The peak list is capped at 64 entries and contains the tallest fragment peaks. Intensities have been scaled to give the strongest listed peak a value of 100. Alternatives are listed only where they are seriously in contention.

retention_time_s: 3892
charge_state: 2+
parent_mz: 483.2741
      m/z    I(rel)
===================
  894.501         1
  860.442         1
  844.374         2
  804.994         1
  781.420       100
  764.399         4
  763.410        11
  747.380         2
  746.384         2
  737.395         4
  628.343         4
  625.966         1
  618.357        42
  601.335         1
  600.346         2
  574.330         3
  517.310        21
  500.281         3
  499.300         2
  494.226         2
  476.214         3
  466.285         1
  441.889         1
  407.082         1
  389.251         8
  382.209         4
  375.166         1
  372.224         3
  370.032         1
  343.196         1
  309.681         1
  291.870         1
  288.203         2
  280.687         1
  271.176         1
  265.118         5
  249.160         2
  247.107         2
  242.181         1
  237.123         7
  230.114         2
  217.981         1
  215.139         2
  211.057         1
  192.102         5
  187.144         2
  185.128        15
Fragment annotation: y2 = 288.203 | y3 = 389.251 | y4 = 517.310 | y5 = 618.357 | y5^2 = 309.681 | y6 = 781.420 | y7 = 894.501 | b2 = 185.128 | y2-17 = 271.176 | y3-17 = 372.224 | y4-18 = 499.300 | y4-17 = 500.281 | y5-18 = 600.346 | y5-17 = 601.335 | y6-18 = 763.410 | y6-17 = 764.399 | y6-18^2 = 382.209 | int TI-28 = 187.144 | int TI = 215.139 | int TQ = 230.114 | int YT-28 = 237.123 | int YT-18 = 247.107 | int YT = 265.118 | int QTI = 343.196 | int YTQT = 494.226
Assignment: AIYTQTIR (secure)
Modified residues: none; Mass error: -0.6 ppm; Bond coverage: 6 of 7; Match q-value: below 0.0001; Protein: Polyribonucleotide nucleotidyltransferase (pnp, Q8KBY3); Species: Chlorobaculum tepidum; Order taken from the database: I7-R8

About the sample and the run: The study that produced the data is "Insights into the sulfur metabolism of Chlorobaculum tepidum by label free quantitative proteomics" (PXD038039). The sample was prepared from Chlorobaculum tepidum TLS. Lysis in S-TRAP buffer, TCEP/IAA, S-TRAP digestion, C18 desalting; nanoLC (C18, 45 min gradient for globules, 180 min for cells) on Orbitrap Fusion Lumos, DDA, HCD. Recorded for this sample: material: whole cell lysate; time: 20 hours post incubation. The digest was prepared with trypsin. Fragment ions were generated by HCD.